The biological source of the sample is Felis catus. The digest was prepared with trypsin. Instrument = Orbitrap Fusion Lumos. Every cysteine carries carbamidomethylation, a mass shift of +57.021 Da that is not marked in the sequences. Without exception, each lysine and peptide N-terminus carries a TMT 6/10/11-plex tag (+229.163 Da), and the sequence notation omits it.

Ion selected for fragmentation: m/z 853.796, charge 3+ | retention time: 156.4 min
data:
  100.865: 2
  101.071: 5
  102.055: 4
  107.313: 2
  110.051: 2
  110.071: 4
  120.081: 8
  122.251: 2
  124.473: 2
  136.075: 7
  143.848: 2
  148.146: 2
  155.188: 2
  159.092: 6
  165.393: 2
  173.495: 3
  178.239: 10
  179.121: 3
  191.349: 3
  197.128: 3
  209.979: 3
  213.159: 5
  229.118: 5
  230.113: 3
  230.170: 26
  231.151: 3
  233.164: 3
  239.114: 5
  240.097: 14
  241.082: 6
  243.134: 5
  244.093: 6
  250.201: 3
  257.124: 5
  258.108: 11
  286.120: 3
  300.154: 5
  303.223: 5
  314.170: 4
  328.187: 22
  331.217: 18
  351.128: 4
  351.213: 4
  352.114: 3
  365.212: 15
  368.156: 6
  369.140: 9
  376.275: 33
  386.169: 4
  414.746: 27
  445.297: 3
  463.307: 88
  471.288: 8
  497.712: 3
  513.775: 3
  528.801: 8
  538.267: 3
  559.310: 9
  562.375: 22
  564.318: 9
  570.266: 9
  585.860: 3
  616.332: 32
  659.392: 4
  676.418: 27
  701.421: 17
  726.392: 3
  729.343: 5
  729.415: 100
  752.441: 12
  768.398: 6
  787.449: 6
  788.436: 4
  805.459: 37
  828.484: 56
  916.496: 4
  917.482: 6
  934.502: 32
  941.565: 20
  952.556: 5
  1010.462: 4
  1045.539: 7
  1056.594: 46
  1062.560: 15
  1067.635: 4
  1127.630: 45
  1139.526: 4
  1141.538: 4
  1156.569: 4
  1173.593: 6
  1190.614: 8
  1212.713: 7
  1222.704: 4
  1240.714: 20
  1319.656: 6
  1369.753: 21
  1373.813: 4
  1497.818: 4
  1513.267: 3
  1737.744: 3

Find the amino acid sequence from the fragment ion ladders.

The precursor ion (m/z 853.796, charge 3+) has a neutral mass of 2558.366 Da.

y ladder from the C-terminus, baseline water + proton = 19.018:
y1 376.275: +357.257 = K(+229.16)
y2 463.307: +87.032 = S
y3 562.375: +99.068 = V
y4 676.418: +114.043 = N
y5 805.459: +129.041 = E
y6 934.502: +129.043 = E
y7 1062.560: +128.058 = Q
y8 1190.614: +128.054 = Q
y9 1319.656: +129.042 = E
Remaining mass between the last y ion and MH+: 1239.72 = a stretch that the mass alone does not identify

b fragments, read from the N-terminus, starting with one proton (1.007):
b1 331.217: +330.210 = T with the terminal +229.16
b3 559.310: +228.093 = maybe D + L/I, or E + V, or M + P, or N + N; order not shown
b4 616.332: +57.022 = G
b5 729.415: +113.083 = L/I
b6 828.484: +99.069 = V
b7 941.565: +113.081 = L/I
b8 1056.594: +115.029 = D
b9 1127.630: +71.036 = A
b10 1240.714: +113.084 = L/I
b11 1369.753: +129.039 = E
b12 1497.818: +128.065 = Q

What the steps support is T(228.093 Da)GLVLDALEQQEENVSK; they leave the rest open. Any L could be I.

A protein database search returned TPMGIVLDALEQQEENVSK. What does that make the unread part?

228.093 = PM (calculated 228.093)
Peptide mass: 2558.367 Da (calculated).

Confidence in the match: high, 99%
Marked peaks: Q immonium 101.071 | E immonium 102.055 | int(IV) 213.159 | int(LD) 229.118 | int(EQ-CO) 230.113 | intact tag 230.170 | int(EQ-H2O) 240.097 | int(LE) 243.134 | int(EN) 244.093 | int(QQ) 257.124 | int(EQ) 258.108 | int(PMG) 286.120 | int(LDA) 300.154 | a1 303.223 | int(ALE) 314.170 | int(VLD) 328.187 | b1 331.217 | int(EQQ-H2O) 368.156 | y1 376.275 | int(EQQ) 386.169 | y2-H2O 445.297 | y2 463.307 | b3 559.310 | y3 562.375 | b4 616.332 | y4-NH3 659.392 | y4 676.418 | a5 701.421 | b5 729.415 | y5-H2O 787.449 | y5-NH3 788.436 | y5 805.459 | b6 828.484 | y6-H2O 916.496 | y6-NH3 917.482 | y6 934.502 | b7 941.565 | y7-NH3 1045.539 | b8 1056.594 | y7 1062.560 | b9 1127.630 | y8-NH3 1173.593 | y8 1190.614 | a10 1212.713 | b10-H2O 1222.704 | b10 1240.714 | y9 1319.656 | b11 1369.753 | b12 1497.818